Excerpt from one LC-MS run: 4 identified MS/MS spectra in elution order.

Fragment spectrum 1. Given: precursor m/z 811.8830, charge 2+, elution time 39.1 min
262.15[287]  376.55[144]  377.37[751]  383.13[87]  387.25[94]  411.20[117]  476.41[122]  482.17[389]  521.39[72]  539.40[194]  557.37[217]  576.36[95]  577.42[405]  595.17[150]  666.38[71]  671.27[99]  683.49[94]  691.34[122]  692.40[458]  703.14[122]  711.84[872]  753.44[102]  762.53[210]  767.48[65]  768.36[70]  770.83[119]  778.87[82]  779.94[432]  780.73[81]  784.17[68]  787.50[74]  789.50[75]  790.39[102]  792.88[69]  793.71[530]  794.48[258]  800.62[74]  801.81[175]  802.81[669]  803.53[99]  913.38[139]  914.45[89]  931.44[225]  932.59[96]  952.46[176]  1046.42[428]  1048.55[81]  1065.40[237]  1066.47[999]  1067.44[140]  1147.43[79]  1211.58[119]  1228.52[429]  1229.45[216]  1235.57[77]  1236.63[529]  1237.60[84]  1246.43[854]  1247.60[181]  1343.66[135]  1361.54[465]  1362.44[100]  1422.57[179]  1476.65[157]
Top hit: VTGEGINM(ox)IDTVN(deam)DK, very strong, 98%
Bonds covered: 12 of 14
Matched peaks: {"262.15": "y2", "377.37": "y3", "476.41": "y4", "577.42": "y5", "692.40": "y6", "952.46": "y8", "1066.47": "y9", "1236.63": "y11", "683.49": "y12^2+", "1422.57": "y13", "711.84": "y13^2+", "762.53": "y14^2+", "387.25": "b4", "557.37": "b6", "671.27": "b7", "931.44": "b9", "1046.42": "b10", "1147.43": "b11", "1246.43": "b12", "1361.54": "b13", "1476.65": "b14", "787.50": "y7-18", "1048.55": "y9-18", "539.40": "b6-18", "913.38": "b9-18", "1228.52": "b12-18", "1343.66": "b13-18", "790.39": "a8", "802.81": "prec-18^2+", "932.59": "b9 isotope", "1067.44": "y9 isotope", "1229.45": "b12-18 isotope", "1237.60": "y11 isotope", "1247.60": "b12 isotope", "1362.44": "b13 isotope"}

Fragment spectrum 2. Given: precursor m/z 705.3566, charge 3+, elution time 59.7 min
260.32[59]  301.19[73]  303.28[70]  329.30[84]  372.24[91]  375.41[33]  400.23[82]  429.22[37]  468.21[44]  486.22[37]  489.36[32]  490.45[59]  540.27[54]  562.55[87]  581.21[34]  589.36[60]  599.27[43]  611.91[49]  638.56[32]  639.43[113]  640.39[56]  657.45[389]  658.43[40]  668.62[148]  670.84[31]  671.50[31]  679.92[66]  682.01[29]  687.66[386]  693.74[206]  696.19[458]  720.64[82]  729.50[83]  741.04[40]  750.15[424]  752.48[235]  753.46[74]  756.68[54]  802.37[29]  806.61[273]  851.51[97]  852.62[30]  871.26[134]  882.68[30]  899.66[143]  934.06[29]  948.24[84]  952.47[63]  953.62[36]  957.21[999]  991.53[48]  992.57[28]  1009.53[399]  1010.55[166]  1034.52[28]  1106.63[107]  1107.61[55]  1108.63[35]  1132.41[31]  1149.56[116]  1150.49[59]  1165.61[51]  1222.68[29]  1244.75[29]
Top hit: SNN(deam)GEIYLVHTEVPASLGGR, strong, 95%
Bonds covered: 11 of 19
Matched peaks: {"489.36": "y5", "657.45": "y7", "329.30": "y7^2+", "562.55": "y11^2+", "1222.68": "y12", "611.91": "y12^2+", "668.62": "y13^2+", "750.15": "y14^2+", "806.61": "y15^2+", "871.26": "y16^2+", "899.66": "y17^2+", "957.21": "y18^2+", "991.53": "b9", "679.92": "b12^2+", "729.50": "b13^2+", "639.43": "y7-18", "1106.63": "y11-17", "948.24": "y18-18^2+", "486.22": "b5-17", "599.27": "b6-17", "720.64": "b13-18^2+", "658.43": "y7 isotope", "992.57": "b9 isotope", "1107.61": "y11-17 isotope"}

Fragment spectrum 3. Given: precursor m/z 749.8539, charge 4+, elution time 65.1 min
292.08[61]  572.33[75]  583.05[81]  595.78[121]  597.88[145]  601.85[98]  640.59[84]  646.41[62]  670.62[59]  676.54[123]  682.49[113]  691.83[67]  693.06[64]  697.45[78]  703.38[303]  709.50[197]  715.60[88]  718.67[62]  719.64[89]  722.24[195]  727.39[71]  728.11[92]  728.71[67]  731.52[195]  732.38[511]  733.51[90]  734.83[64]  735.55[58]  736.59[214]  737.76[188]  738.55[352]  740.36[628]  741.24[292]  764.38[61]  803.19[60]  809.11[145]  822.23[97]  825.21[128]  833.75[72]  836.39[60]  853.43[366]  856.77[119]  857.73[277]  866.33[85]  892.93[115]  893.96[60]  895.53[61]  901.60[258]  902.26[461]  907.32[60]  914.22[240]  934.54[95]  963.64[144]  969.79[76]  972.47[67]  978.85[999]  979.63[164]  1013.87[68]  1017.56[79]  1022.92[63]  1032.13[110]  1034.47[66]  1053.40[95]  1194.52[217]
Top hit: ATVQTAFNTPYPGPN(deam)GIGGVTVDGNSSDMK, strong, 90%
Bonds covered: 8 of 29 | Protein: DUF4251 domain-containing protein (BatF92_14120, A0A0P0FC02)
Matched peaks: {"738.55": "y7", "853.43": "y8", "1053.40": "y10", "825.21": "y17^2+", "902.26": "y19^2+", "1032.13": "y21^2+", "572.33": "b6", "934.54": "b9", "1194.52": "b11", "866.33": "b17^2+", "972.47": "b20^2+", "836.39": "y8-17", "914.22": "b19-18^2+", "963.64": "b20-18^2+"}

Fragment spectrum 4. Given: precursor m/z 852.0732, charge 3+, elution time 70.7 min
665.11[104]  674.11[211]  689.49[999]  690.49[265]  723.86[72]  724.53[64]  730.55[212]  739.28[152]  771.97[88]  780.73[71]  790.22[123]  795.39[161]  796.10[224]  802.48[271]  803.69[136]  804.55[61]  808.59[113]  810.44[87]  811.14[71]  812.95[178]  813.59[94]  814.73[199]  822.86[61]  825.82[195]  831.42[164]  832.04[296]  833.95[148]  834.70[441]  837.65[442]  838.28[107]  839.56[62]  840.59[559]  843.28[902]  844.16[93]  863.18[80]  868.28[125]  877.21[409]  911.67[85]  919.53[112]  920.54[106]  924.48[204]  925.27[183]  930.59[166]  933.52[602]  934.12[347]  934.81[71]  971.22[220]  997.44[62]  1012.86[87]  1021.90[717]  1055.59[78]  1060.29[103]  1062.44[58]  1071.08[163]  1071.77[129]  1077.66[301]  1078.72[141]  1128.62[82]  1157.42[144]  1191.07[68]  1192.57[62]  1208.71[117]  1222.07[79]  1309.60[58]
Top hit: IGAGDVTTDQQHTMFQLPFGAAAR, carrying a sodium ion in place of a proton (+21.982 Da) at an undetermined site, strong, 90%
Protein: Porin family protein (DW011_12395, A0A0P0FET4)
Matched peaks: {"689.49": "y7", "802.48": "y8", "930.59": "y9", "1077.66": "y10", "1208.71": "y11", "1309.60": "y12", "723.86": "y13^2+", "971.22": "y17^2+", "1021.90": "y18^2+", "1071.08": "y19^2+", "1128.62": "y20^2+", "1157.42": "y21^2+", "771.97": "y21^3+", "1192.57": "y22^2+", "814.73": "y23^3+", "674.11": "b13^2+", "739.28": "b14^2+", "812.95": "b15^2+", "877.21": "b16^2+", "933.52": "b17^2+", "1055.59": "b19^2+", "730.55": "b14-18^2+", "690.49": "y7 isotope", "1078.72": "y10 isotope"}

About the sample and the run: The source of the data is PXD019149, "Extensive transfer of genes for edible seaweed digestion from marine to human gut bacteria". Biological source: Bacteroides thetaiotaomicron. Conditions of this sample: strain: 3731. Proteolysis was carried out with trypsin. MS/MS on LTQ Orbitrap Classic, fragmentation by CID. Expect fragment mass errors of up to 0.5 m/z.